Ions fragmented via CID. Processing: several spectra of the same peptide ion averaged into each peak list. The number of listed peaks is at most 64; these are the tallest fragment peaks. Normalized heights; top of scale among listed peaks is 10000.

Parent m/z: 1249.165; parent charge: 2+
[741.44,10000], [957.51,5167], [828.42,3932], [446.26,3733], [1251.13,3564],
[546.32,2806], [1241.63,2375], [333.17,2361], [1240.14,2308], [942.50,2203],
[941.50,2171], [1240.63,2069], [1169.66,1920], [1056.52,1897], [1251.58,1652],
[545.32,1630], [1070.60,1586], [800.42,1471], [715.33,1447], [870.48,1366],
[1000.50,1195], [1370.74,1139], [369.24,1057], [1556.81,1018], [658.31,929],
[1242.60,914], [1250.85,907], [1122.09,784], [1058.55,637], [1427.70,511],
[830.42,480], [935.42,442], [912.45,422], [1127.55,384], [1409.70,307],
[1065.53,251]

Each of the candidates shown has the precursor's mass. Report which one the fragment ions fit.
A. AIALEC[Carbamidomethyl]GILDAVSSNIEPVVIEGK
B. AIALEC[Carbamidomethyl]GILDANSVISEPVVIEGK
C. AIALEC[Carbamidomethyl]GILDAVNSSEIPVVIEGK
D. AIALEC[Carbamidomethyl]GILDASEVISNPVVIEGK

It's B: AIALEC[Carbamidomethyl]GILDANSVISEPVVIEGK. Number of matched b and y ions: 15 for A, 19 for B, 16 for C and 15 for D.

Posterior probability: 0.99
Peaks accounted for: 333.17 = y3, 369.24 = b4, 446.26 = y4, 545.32 = y5, 658.31 = b6, 715.33 = b7, 741.44 = y7, 800.42 = a8, 828.42 = b8, 870.48 = y8, 941.50 = b9, 942.50 = b9 13C, 957.51 = y9, 1000.50 = y19 2+, 1056.52 = b10, 1070.60 = y10, 1127.55 = b11, 1169.66 = y11, 1240.14 = prec-H2O 2+, 1240.63 = prec-NH3 2+, 1370.74 = y13, 1409.70 = b14-H2O, 1427.70 = b14, 1556.81 = y15